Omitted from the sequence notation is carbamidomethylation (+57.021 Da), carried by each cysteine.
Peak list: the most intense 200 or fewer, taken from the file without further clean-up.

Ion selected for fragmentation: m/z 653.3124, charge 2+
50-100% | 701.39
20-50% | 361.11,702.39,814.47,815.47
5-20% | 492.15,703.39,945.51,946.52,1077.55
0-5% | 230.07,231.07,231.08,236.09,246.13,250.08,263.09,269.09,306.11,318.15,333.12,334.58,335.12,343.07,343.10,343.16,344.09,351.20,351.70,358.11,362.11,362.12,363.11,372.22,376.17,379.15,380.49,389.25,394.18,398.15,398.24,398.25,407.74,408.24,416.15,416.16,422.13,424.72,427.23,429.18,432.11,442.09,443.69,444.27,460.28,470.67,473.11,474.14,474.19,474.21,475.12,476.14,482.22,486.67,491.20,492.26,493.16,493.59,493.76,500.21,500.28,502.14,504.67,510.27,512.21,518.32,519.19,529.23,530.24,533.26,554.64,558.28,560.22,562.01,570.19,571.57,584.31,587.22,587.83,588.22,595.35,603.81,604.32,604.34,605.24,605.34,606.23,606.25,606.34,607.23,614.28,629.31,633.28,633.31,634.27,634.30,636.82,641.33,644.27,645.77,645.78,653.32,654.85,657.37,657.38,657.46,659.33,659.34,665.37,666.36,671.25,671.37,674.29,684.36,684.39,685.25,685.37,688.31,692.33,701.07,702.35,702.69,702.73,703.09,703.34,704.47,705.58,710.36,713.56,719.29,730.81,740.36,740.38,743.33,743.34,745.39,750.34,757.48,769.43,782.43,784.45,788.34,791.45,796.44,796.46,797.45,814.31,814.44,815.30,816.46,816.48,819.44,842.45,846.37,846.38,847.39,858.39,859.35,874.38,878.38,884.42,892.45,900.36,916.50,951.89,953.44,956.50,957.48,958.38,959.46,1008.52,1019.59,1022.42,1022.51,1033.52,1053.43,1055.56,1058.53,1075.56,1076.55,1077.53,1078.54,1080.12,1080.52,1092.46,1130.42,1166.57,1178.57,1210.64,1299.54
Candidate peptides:
#1 NDMMLPSGALTR	secure, 99%
Calculated mass: 1304.6217 Da
Explained intensity: 59%
Bond coverage: 7 of 11
Observed mass: 1304.610 Da
Peak identities: b2 (230.07) | b2 isotope (231.08) | internal MM (263.09) | a3 (333.12) | b3-H2O (343.10) | b3-NH3 (344.09) | y7^2 (351.20) | y7^2 isotope (351.70) | b3 (361.11) | y3-NH3 (372.22) | internal MML (376.17) | y3 (389.25) | y8^2 (407.74) | y4 (460.28) | b4-H2O (474.14) | b4-NH3 (475.12) | internal DMML (491.20) | b4 (492.15) | b4 isotope (493.16) | y5-NH3 (500.28) | b5-H2O (587.22) | y6 (604.34) | b5 (605.24) | precursor^2 (653.32) | y7-NH3 (684.36) | b6-NH3 (685.25) | y7 (701.39) | y7 isotope (702.39) | y8-H2O (796.46) | y8-NH3 (797.45) | y8 (814.47) | y8 isotope (815.47) | y8 2nd isotope (816.48) | y9 (945.51) | y9 isotope (946.52) | y10-H2O (1058.53) | y10 (1076.55)

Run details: Recorded for this sample: organism: Macaca fascicularis; material: sperm. The protease here was trypsin. MS/MS acquired on timsTOF Pro.